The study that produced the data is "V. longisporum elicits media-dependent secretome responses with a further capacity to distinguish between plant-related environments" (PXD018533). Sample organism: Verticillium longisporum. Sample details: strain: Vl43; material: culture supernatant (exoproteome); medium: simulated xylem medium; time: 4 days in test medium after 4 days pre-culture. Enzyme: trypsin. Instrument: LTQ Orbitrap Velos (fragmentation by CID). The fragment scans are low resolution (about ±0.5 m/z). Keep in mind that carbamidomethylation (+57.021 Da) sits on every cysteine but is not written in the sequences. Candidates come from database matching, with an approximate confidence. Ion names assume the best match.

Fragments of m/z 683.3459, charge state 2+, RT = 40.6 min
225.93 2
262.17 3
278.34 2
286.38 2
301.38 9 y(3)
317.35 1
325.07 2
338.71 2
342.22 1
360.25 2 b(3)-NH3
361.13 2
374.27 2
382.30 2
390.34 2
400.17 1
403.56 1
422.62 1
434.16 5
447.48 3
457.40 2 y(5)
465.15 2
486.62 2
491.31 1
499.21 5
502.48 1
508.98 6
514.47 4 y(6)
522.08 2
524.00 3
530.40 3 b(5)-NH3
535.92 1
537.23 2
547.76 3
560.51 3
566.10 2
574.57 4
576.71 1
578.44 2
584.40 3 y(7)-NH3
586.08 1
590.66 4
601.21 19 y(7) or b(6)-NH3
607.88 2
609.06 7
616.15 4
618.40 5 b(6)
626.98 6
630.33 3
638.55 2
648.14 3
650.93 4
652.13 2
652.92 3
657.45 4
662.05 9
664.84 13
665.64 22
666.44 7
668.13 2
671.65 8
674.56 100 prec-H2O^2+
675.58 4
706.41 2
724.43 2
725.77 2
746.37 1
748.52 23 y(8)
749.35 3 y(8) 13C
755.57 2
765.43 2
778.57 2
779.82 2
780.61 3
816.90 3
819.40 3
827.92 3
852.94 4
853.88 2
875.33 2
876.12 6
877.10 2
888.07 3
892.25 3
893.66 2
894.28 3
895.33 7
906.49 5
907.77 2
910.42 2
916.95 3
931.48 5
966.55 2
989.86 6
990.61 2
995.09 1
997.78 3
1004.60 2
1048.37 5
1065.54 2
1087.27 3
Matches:
#1 QTM[Oxidation]LGAFSGGVGPK [99%]
Theoretical neutral mass: 1364.6758 Da | Error: +1.0 ppm | Matched intensity: 37% | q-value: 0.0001 | Measured neutral mass: 1364.677 Da | Order not shown by the fragments: Q1-A6, F7-S8, G10-V11, G12-K14